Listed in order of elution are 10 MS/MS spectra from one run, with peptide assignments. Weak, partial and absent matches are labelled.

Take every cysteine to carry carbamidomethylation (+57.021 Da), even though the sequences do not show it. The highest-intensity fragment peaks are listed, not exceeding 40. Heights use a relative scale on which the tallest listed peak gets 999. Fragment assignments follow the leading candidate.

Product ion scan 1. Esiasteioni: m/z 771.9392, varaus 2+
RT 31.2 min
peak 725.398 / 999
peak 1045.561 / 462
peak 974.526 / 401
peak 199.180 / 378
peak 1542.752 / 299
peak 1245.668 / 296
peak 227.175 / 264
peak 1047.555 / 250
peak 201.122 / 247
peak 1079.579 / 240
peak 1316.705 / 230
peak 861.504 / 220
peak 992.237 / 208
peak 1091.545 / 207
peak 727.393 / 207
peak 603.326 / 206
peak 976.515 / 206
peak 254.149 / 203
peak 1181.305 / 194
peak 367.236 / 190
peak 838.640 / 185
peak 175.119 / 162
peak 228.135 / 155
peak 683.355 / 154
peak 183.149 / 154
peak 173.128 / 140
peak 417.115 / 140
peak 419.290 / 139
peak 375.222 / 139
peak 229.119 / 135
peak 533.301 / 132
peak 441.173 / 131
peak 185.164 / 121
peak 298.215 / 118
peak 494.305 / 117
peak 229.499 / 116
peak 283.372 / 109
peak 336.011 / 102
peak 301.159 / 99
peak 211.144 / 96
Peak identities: 1045.561 (y10), 974.526 (y9), 199.180 (a2), 1245.668 (y12), 227.175 (b2), 1316.705 (y13), 603.326 (y5), 367.236 (b4-H2O), 375.222 (y3), 298.215 (b3)
ID: LIASIASNAVDIVEK
ID confidence: very likely
Modifications: none | Molecular formula: C68H119N17O23 | Intensity explained: 31% | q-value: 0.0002

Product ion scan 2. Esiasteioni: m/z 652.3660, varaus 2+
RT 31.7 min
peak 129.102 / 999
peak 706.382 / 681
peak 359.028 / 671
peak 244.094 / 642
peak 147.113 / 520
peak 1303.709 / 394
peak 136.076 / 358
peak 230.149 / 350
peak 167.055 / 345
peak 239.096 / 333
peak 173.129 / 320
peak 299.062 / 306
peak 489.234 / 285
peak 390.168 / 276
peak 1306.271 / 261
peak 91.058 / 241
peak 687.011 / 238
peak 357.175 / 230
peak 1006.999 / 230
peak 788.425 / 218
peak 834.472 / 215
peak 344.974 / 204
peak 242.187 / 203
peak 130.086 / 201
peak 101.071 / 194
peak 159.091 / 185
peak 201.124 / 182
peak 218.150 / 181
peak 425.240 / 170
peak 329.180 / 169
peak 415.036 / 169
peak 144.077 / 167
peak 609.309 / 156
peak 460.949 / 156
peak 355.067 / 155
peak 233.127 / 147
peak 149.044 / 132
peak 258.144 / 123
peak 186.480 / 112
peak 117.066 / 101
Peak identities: 129.102 (y1-H2O), 706.382 (y6), 244.094 (b3), 147.113 (y1), 136.076 (imm. Y), 489.234 (internal-PEYV), 390.168 (internal-PEY), 357.175 (b4), 834.472 (y7), 130.086 (y1-NH3), 201.124 (y2-NH3), 218.150 (y2)
ID: GDALLKPEYVAK
ID confidence: near certain
Modifications: none | Molecular formula: C60H98N14O18 | Intensity explained: 43% | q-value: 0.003

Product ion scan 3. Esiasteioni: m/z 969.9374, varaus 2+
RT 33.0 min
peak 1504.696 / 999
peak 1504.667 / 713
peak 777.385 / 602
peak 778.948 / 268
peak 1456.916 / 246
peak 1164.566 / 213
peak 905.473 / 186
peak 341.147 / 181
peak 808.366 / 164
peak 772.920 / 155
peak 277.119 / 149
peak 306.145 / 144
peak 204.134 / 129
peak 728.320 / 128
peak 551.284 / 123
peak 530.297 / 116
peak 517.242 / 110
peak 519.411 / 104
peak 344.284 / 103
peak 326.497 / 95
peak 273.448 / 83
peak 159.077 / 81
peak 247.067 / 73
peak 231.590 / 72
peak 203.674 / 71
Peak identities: 1504.696 (y14), 777.385 (y7), 1164.566 (y11), 905.473 (y8), 341.147 (internal-EPN), 808.366 (y15-H2O^2), 277.119 (internal-FE), 306.145 (b3), 204.134 (y2), 551.284 (y5), 159.077 (b2)
ID: SAFEPNESGDKPEFAEGK
ID confidence: very likely
Modifications: none | Molecular formula: C84H123N21O32 | Intensity explained: 56% | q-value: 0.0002

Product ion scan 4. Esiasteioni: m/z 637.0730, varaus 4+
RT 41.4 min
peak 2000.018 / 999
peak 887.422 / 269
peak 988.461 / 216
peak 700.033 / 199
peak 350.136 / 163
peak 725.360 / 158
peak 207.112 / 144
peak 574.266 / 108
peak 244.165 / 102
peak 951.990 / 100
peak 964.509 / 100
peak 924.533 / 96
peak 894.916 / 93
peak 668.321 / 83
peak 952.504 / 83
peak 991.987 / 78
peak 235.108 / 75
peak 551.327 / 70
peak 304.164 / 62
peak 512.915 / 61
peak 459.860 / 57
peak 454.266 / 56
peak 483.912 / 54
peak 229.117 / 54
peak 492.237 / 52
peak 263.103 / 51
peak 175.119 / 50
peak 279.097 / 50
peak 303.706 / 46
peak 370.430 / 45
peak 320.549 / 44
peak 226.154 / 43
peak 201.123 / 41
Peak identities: 2000.018 (y17), 350.136 (b3), 725.360 (y12^2), 207.112 (a2), 951.990 (y16^2), 964.509 (b9-NH3), 668.321 (y11-NH3^2), 991.987 (y17-NH3^2), 235.108 (b2), 454.266 (internal-PKID), 483.912 (y12^3), 229.117 (internal-ID), 263.103 (internal-FD), 175.119 (y1), 226.154 (internal-PK), 201.123 (internal-ID-CO)
ID: SFDVPPPKIDPKDEYSQVGDRR
ID confidence: very likely
Modifications: none | Molecular formula: C112H173N31O37 | Intensity explained: 58% | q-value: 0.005

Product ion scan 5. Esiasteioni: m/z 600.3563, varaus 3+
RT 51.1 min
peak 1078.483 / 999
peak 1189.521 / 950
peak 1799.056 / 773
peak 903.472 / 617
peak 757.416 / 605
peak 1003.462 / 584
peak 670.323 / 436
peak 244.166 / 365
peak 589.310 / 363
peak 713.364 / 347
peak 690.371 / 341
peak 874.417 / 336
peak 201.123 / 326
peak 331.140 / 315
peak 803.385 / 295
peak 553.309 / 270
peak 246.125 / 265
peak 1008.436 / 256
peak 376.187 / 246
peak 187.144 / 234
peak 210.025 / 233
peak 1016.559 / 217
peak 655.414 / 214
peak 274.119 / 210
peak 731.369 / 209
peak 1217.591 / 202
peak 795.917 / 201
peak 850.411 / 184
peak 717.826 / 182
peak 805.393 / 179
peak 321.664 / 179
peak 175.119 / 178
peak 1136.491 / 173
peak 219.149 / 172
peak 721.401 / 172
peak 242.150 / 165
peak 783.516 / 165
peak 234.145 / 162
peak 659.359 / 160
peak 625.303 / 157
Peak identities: 1799.056 (prec), 903.472 (b9), 244.166 (y2), 1016.559 (b10), 655.414 (y7), 783.516 (y8)
ID: AGRGFTLAELKAVGIAPK
ID confidence: toss-up

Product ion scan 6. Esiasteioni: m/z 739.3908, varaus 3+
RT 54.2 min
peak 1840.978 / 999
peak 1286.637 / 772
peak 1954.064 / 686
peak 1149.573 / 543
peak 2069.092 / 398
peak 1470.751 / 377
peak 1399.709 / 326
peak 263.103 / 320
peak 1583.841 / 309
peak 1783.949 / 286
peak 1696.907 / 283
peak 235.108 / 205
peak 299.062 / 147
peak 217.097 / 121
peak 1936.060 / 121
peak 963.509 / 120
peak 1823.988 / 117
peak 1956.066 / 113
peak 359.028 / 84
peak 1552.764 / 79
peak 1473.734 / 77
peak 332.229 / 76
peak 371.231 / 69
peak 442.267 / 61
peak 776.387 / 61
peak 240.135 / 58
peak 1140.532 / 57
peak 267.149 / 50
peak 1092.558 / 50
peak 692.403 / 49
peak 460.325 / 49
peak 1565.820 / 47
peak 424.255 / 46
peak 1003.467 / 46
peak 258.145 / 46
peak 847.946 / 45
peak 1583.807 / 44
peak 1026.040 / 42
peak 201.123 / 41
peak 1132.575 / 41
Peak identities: 1840.978 (y18), 1286.637 (y12), 1954.064 (y19), 1149.573 (y11), 2069.092 (y20), 1470.751 (y14), 1399.709 (y13), 263.103 (b2), 1583.841 (y15), 1783.949 (y17), 1696.907 (y16), 235.108 (a2), 1936.060 (y19-H2O), 963.509 (y9), 332.229 (y3), 371.231 (internal-LGSL), 240.135 (internal-EK-H2O), 1092.558 (y10), 460.325 (y4), 1565.820 (y15-H2O), 258.145 (internal-EK), 1026.040 (y20-H2O^2), 201.123 (internal-SL)
ID: FDLGSLLALHGEGSTEEKGKK
ID confidence: near certain
Modifications: none | Molecular formula: C97H158N26O33 | Intensity explained: 83% | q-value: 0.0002

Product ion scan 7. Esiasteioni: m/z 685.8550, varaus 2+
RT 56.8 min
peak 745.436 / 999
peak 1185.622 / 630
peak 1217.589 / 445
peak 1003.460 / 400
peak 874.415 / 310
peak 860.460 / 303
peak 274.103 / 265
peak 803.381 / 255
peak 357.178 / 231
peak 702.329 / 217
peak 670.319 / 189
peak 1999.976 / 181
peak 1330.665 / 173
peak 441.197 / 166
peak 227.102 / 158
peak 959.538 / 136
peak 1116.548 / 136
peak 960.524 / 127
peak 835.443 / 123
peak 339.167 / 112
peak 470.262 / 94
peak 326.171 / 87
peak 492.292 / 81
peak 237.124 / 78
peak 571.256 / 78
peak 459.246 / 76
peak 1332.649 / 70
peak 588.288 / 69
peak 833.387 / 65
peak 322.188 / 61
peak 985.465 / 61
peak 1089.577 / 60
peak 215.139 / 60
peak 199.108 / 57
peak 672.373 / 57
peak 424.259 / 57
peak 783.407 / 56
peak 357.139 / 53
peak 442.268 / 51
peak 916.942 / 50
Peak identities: 745.436 (y7), 1185.622 (y11), 860.460 (y8), 441.197 (internal-PEVD), 959.538 (y9), 326.171 (internal-PEV), 492.292 (y4)
ID: ANPEVDPGVFLGR
ID confidence: very likely
Modifications: none | Molecular formula: C61H95N17O19 | Intensity explained: 35% | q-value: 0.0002

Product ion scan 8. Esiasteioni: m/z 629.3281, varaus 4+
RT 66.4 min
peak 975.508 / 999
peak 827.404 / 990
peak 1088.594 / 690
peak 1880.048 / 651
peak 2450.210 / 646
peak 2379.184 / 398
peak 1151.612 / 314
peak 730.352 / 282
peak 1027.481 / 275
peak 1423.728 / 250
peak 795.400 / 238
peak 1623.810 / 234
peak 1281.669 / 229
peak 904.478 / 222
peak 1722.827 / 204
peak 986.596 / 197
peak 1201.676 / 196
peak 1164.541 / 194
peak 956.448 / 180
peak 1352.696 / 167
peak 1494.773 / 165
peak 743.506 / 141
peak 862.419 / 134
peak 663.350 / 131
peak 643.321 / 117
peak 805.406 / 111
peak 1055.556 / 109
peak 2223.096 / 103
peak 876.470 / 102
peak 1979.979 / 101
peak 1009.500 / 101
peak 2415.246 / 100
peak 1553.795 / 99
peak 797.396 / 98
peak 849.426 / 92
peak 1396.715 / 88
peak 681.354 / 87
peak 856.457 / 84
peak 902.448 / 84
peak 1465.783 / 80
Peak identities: 1281.669 (y11), 1352.696 (y12), 1055.556 (y9), 902.448 (b8), 1465.783 (y13)
ID: KLTTDDLDFIAPEHDVYLVGPR
ID confidence: toss-up
Probable second peptide in the scan: LM(ox)SRPFGVALLIAGVDKEKGPQLYHAEPSGTFYR, 6+, precursor 628.17. Ions: 643.321 (y5), 730.352 (y6), 805.406 (b7), 827.404 (y7), 904.478 (b8), 956.448 (y8), 975.508 (b9), 1027.481 (y9), 1088.594 (b10), 1164.541 (y10), 1201.676 (b11), 1722.827 (y15), 2223.096 (y19), 2379.184 (y21), 2450.210 (y22)

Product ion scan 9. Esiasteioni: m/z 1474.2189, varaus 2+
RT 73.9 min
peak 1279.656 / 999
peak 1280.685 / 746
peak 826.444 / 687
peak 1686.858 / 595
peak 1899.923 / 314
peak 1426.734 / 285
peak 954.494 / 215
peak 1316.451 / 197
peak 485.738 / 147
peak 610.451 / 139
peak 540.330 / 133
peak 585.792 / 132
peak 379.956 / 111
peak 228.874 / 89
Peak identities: 1279.656 (y12), 826.444 (y8), 1899.923 (y18), 1426.734 (y13), 954.494 (y9)
ID: ASEVASFEQVDVSATFPVEQPAPESGLR
ID confidence: toss-up

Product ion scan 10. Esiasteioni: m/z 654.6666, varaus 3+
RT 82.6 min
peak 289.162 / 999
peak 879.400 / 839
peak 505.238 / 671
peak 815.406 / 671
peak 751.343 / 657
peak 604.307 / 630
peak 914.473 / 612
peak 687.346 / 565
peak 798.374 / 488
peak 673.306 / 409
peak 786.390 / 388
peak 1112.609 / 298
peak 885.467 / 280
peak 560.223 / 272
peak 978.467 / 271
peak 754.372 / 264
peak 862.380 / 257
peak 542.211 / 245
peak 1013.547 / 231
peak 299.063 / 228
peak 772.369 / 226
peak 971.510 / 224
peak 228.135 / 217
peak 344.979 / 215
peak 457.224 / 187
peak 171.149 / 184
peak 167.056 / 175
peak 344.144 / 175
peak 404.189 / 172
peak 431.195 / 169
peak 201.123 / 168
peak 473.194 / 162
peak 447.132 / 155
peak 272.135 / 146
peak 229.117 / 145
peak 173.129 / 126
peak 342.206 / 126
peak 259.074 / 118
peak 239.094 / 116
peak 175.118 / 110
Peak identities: 289.162 (y2), 879.400 (y7), 505.238 (y4), 815.406 (y7-CH4SO), 751.343 (y6), 604.307 (y5), 914.473 (y8-CH4SO), 687.346 (y6-CH4SO), 673.306 (b6), 786.390 (b7), 1112.609 (y10-CH4SO), 885.467 (b8), 560.223 (b5), 978.467 (y8), 862.380 (y7-NH3), 542.211 (b5-H2O), 1013.547 (y9-CH4SO), 228.135 (internal-VQ), 344.144 (internal-DDL), 404.189 (y3), 431.195 (y7-H2O^2), 201.123 (b2), 272.135 (y2-NH3), 229.117 (internal-DL), 173.129 (a2), 342.206 (internal-DLI), 175.118 (y1)
ID: LSEDDLIVVVQM(ox)VTDNR
ID confidence: near certain
Modifications: oxidation on M12 | Molecular formula: C82H140N22O31S | Intensity explained: 78% | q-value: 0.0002

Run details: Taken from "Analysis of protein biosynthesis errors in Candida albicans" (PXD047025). The sample originates from Candida albicans. The study develops mass spectrometry and bioinformatics pipelines to detect low-level amino acid misincorporation across the Candida albicans proteome. It compares a wild-type strain with an engineered strain that misincorporates leucine at high levels at CUG codons. Each lysate was split into 8 gel fractions, and the fractions were reinjected using exclusion lists. The sample: strain: T0; genotype: wild type; material: cells; medium: YPD; time: exponential phase (OD 1.0-1.5). Peptides were generated by digestion with trypsin. The spectra were recorded on Q Exactive.